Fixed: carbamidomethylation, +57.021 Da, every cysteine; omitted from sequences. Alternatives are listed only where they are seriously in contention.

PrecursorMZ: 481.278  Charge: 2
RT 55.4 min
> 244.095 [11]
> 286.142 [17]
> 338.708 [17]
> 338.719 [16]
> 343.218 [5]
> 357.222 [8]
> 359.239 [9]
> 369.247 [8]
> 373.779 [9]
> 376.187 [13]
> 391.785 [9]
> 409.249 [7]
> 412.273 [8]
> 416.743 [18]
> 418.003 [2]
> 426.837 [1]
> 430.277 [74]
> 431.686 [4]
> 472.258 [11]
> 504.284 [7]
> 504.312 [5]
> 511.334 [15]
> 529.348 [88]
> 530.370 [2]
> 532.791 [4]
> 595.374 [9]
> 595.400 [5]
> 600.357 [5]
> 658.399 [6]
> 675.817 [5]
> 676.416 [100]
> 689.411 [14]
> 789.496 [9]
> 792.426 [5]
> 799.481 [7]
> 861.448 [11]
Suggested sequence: GDLFVALAR
Assignment confidence: 99%
Mods: none | Chemical formula: C44H72N12O12 | Bond coverage: 5 of 8 | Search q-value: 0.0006 | Source protein: Uncharacterized protein (CHLRE_07g338050v5, A8JCE9) | Position in protein: 237-245 | Species: Chlamydomonas reinhardtii
Identified fragments: 286.142 b3; 338.708 y6²⁺; 359.239 y3; 376.187 DLF internal; 430.277 y4; 529.348 y5; 676.416 y6; 789.496 y7

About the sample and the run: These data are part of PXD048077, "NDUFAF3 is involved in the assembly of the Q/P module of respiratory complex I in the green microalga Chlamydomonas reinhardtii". The sample under study is from Chlamydomonas reinhardtii. Sample conditions: material: purified mitochondria; extract: immunoprecipitation eluate. Protease: trypsin. Spectra were acquired on Q Exactive.